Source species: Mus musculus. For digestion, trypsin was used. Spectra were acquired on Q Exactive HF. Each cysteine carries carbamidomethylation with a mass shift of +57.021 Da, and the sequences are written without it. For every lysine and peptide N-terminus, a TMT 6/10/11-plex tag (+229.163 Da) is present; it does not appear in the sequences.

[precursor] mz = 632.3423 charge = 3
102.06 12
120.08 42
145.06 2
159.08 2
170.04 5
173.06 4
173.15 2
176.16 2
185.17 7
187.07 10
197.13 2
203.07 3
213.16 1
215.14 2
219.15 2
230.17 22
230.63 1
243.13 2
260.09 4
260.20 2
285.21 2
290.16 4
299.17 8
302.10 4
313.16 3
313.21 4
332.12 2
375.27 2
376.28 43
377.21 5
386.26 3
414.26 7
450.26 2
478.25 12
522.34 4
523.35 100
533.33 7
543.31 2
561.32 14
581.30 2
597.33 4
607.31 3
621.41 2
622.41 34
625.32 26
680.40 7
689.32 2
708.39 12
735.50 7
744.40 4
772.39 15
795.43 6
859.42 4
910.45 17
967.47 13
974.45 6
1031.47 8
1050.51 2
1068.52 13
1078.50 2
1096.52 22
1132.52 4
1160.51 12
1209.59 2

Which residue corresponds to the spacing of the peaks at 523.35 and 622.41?
The peaks are 99.06 apart, matching valine (V) with residue mass 99.07.

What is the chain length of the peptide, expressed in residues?
It contains 12 residues.

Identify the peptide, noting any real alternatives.
#1 M[+15.9949]TFFSDGELVFK [99%]

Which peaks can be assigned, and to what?
376.28 y1, 523.35 y2, 622.41 y3, 735.50 y4, 377.21 b1, 478.25 b2, 625.32 b3, 772.39 b4, 859.42 b5, 974.45 b6, 1031.47 b7, 1160.51 b8, 414.26 b2-CH4SO, 561.32 b3-CH4SO, 607.31 b3-H2O, 708.39 b4-CH4SO, 795.43 b5-CH4SO, 910.45 b6-CH4SO, 967.47 b7-CH4SO, 1096.52 b8-CH4SO, 450.26 a2, 597.33 a3, 744.40 a4, 1132.52 a8, 145.06 internal-DG-CO, 159.08 internal-GE-CO, 173.06 internal-DG, 185.17 internal-LV-CO, 187.07 internal-GE, 203.07 internal-SD, 213.16 internal-LV, 215.14 internal-EL-CO, 243.13 internal-EL, 260.09 internal-SDG, 302.10 internal-DGE, 102.06 imm E, 120.08 imm F, 230.17 whole tag

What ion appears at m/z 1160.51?
m/z 1160.51, ion b8, the first 8 residues (MTFFSDGE), charge 1+.

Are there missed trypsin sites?
None.